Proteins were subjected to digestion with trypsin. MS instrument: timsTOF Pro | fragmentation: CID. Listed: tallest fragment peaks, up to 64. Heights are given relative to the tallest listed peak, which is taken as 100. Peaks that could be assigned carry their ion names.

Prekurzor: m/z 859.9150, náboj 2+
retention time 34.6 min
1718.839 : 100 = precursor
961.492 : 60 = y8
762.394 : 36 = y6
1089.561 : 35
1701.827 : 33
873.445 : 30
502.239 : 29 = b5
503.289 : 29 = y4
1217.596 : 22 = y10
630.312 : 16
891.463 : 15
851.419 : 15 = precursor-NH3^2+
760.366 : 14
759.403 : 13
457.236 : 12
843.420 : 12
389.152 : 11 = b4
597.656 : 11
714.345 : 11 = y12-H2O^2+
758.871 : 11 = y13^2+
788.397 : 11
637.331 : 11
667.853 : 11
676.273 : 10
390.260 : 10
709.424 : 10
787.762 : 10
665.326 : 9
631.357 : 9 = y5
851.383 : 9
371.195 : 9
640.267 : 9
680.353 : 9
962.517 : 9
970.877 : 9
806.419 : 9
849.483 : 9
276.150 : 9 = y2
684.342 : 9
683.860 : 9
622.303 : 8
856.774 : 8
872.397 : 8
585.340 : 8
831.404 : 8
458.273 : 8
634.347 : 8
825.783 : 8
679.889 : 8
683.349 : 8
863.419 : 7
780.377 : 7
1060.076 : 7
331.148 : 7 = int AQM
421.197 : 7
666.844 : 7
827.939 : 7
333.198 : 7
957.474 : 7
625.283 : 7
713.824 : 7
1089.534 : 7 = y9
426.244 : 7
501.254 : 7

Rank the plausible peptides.
- AMADLQQAQMQNLEK (prob. 99%)